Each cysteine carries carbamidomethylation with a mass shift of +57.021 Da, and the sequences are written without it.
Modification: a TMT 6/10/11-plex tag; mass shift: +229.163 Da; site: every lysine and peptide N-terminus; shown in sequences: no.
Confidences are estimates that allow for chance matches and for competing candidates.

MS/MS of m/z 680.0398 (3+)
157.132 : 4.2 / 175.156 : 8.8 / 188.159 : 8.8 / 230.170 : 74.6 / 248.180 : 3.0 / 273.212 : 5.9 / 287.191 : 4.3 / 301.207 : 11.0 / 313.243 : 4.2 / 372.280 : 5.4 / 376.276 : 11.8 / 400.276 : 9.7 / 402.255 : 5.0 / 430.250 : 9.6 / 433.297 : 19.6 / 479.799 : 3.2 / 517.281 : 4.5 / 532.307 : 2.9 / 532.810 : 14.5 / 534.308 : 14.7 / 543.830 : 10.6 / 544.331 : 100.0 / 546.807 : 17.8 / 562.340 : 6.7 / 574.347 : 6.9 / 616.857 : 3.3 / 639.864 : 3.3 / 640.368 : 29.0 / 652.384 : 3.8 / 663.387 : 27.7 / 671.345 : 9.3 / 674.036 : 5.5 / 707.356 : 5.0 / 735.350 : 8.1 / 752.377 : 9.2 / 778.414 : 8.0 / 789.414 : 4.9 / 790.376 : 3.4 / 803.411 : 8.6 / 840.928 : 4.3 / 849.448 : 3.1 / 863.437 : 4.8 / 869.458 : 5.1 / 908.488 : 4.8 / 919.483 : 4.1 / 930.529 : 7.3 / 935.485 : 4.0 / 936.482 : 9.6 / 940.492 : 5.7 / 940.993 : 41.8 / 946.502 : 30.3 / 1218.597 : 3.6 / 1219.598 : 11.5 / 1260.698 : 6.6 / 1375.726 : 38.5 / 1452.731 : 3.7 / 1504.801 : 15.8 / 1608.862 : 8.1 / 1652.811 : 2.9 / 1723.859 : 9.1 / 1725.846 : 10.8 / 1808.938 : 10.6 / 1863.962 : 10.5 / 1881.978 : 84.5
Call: AESW(diox)KPADTEGK (0.90)
PTMs: dioxidation on W4
Molecular formula: C81[13C]12H147N18[15N]3O29
Matched intensity: 53%
Bonds covered: 11 of 11
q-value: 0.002
Peak labels:
157.132 : 4.2 <n/a> / 175.156 : 8.8 <n/a> / 188.159 : 8.8 <n/a> / 230.170 : 74.6 <intact tag> / 248.180 : 3.0 <n/a> / 273.212 : 5.9 <a1> / 287.191 : 4.3 <n/a> / 301.207 : 11.0 <b1> / 313.243 : 4.2 <n/a> / 372.280 : 5.4 <n/a> / 376.276 : 11.8 <y1> / 400.276 : 9.7 <n/a> / 402.255 : 5.0 <a2> / 430.250 : 9.6 <b2> / 433.297 : 19.6 <y2> / 479.799 : 3.2 <n/a> / 517.281 : 4.5 <b3> / 532.307 : 2.9 <n/a> / 532.810 : 14.5 <n/a> / 534.308 : 14.7 <n/a> / 543.830 : 10.6 <n/a> / 544.331 : 100.0 <y3-H2O> / 546.807 : 17.8 <b5 2+> / 562.340 : 6.7 <y3> / 574.347 : 6.9 <n/a> / 616.857 : 3.3 <n/a> / 639.864 : 3.3 <n/a> / 640.368 : 29.0 <n/a> / 652.384 : 3.8 <y8 2+> / 663.387 : 27.7 <y4> / 671.345 : 9.3 <n/a> / 674.036 : 5.5 <p-H2O 3+> / 707.356 : 5.0 <a4> / 735.350 : 8.1 <b4> / 752.377 : 9.2 <n/a> / 778.414 : 8.0 <y5> / 789.414 : 4.9 <n/a> / 790.376 : 3.4 <n/a> / 803.411 : 8.6 <b10 2+> / 840.928 : 4.3 <n/a> / 849.448 : 3.1 <y6> / 863.437 : 4.8 <n/a> / 869.458 : 5.1 <y11 2+> / 908.488 : 4.8 <n/a> / 919.483 : 4.1 <n/a> / 930.529 : 7.3 <n/a> / 935.485 : 4.0 <n/a> / 936.482 : 9.6 <n/a> / 940.492 : 5.7 <n/a> / 940.993 : 41.8 <n/a> / 946.502 : 30.3 <y7> / 1218.597 : 3.6 <n/a> / 1219.598 : 11.5 <n/a> / 1260.698 : 6.6 <b7> / 1375.726 : 38.5 <b8> / 1452.731 : 3.7 <n/a> / 1504.801 : 15.8 <y9-NH3> / 1608.862 : 8.1 <y10> / 1652.811 : 2.9 <n/a> / 1723.859 : 9.1 <n/a> / 1725.846 : 10.8 <n/a> / 1808.938 : 10.6 <n/a> / 1863.962 : 10.5 <n/a> / 1881.978 : 84.5 <n/a>

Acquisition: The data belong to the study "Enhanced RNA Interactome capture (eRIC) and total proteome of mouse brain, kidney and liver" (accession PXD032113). Organism of origin: Mus musculus. Experimental condition: strain: C57BL/6J; genotype: wild type. Protein cleavage by trypsin. Recorded on Orbitrap Fusion Lumos.